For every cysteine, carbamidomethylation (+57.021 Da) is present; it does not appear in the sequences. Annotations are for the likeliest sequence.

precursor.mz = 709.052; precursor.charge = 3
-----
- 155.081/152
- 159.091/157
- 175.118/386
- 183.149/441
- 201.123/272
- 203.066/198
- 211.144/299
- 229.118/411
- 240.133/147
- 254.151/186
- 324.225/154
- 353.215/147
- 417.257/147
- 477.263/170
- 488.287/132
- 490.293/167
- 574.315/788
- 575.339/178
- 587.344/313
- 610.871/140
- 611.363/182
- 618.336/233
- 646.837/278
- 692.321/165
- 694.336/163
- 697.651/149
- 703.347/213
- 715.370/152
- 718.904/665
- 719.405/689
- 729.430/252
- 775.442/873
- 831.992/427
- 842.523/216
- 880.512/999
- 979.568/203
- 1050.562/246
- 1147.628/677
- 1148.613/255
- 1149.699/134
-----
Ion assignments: 880.51: y_17^2+ | 775.44: y_15^2+ | 719.41: y_14^2+ isotope | 718.90: y_14^2+ | 183.15: PL-28 internal | 831.99: y_16^2+ | 175.12: y_1 | 587.34: y_17^3+ | 211.14: PL internal | 201.12: LS internal | 729.43: y_7 | 842.52: y_8 | 979.57: y_9 | 203.07: b_2 | 575.34: y_11^2+ | 490.29: y_9^2+ | 324.23: PLL internal | 417.26: y_4 | 610.87: y_12^2+ | 1149.70: y_11 | 488.29: y_5
First choice: SDYPLLSEAGLHLLQAGGKR
Match confidence: almost certain
Close rivals: none found
Calculated monoisotopic mass: 2124.1328 Da | Explained intensity: 60% | Bonds covered: 13 of 19 | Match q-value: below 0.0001 | Neutral mass: 2124.134 Da | Order taken from the database: S1-D2, S7-E8, G10-L11, L14-Q15, G17-K19

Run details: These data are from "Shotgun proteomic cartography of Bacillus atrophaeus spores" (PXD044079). The sample material stems from Bacillus atrophaeus ATCC 9372. Conditions of this sample: strain: ATCC 9372; material: spores; extract: SDS-PAGE single band, trypsin digest. Enzyme used for proteolysis: trypsin. Mass spectrometer used: Q Exactive HF.